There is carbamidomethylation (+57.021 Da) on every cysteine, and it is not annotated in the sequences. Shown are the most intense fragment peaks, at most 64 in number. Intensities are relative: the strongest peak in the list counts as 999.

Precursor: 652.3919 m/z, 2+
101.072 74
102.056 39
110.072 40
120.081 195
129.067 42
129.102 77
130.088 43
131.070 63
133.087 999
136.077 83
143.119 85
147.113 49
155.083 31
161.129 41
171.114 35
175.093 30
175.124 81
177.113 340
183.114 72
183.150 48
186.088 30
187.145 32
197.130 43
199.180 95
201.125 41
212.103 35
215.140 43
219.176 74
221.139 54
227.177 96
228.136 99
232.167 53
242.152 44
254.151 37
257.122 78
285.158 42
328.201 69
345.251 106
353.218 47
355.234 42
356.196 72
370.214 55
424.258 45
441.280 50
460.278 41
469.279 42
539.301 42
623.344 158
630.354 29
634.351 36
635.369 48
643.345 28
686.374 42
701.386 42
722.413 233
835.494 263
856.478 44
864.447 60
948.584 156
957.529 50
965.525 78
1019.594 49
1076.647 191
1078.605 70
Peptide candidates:
#1 GAVGALLVFDLTK (near certain, 99%)
Modified residues: none; Elemental formula: C61H102N14O17; Monoisotopic mass: 1302.7547 Da; Share of listed intensity explained: 34%; Cleavages seen: 8 of 12; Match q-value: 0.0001; Organism: Homo sapiens
Fragment assignments: 835.494 is y(7) | 722.413 is y(6) | 120.081 is immonium F | 1076.647 is y(10) | 623.344 is y(5) | 948.584 is y(8) | 228.136 is b(3) | 129.102 is y(1)-H2O | 101.072 is a(2) | 356.196 is b(5) | 328.201 is a(5) | 147.113 is y(1) | 242.152 is internal GAL | 130.088 is y(1)-NH3 | 129.067 is b(2) | 285.158 is b(4) | 469.279 is b(6) | 355.234 is internal GALL

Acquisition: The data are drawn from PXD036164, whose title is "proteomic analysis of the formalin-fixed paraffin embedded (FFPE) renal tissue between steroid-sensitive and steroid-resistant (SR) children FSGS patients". In terms of species, the sample is from Homo sapiens. Experimental condition: material: kidney biopsy, formalin-fixed paraffin-embedded; clinical group: focal segmental glomerulosclerosis (children). The peptides result from digestion with trypsin. Fragmentation by HCD; spectra measured on Q Exactive HF.